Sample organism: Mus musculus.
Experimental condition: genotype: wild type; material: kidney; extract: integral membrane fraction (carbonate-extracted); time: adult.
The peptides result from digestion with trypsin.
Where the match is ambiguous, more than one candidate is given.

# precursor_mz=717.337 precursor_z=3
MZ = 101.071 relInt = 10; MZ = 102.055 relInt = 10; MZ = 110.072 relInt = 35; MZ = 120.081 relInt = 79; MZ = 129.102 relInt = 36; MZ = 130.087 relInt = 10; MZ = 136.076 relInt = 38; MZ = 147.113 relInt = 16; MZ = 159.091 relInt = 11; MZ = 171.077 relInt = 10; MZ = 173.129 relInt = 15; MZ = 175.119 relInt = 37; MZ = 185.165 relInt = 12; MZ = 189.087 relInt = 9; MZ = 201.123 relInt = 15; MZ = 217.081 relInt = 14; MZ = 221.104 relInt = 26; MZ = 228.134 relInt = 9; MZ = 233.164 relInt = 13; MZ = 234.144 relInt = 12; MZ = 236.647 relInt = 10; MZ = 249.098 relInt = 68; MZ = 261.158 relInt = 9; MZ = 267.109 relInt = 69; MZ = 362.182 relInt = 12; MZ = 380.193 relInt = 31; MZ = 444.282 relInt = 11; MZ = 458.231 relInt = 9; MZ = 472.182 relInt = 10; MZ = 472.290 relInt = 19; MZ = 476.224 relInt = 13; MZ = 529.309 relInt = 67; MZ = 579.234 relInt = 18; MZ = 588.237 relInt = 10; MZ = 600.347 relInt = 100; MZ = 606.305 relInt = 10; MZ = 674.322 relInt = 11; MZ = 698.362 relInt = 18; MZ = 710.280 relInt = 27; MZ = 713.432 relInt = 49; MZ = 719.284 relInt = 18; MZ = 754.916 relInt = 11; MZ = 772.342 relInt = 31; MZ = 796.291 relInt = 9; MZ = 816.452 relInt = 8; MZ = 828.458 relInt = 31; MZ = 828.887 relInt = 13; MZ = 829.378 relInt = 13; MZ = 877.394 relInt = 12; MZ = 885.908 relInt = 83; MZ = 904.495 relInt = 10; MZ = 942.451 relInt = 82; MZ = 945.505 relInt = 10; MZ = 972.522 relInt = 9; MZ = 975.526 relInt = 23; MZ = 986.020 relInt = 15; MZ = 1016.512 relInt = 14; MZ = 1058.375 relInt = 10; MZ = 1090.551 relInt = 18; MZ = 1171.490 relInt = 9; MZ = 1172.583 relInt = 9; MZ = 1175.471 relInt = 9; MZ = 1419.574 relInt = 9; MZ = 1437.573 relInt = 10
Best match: EHINLGC(cam)DVDFDIAGPSIR with a sodium ion in place of a proton (+21.982 Da) (unlocalised)
Posterior probability: 0.90
Protein: Non-selective voltage-gated ion channel VDAC1 (Vdac1, Q60932); Precursor neutral mass: 2148.989 Da
Assigned peaks: 102.055 = a1 | 110.072 = H immonium | 120.081 = F immonium | 173.129 = int. SI-CO | 175.119 = y1 | 201.123 = int. SI | 228.134 = y4-NH3 2+ | 236.647 = y4 2+ | 249.098 = b2-H2O | 267.109 = b2 | 362.182 = b3-H2O | 380.193 = b3 | 472.290 = y4 | 476.224 = b4-H2O | 529.309 = y5 | 579.234 = b10-H2O 2+ | 588.237 = b10 2+ | 600.347 = y6 | 674.322 = y18 3+ | 710.280 = b12-H2O 2+ | 713.432 = y7 | 719.284 = b12 2+ | 772.342 = y14 2+ | 828.458 = y8 | 828.887 = y15 2+ | 877.394 = y16-NH3 2+ | 885.908 = y16 2+ | 942.451 = y17 2+ | 975.526 = y9 | 1090.551 = y10 | 1175.471 = b10 | 1437.573 = b12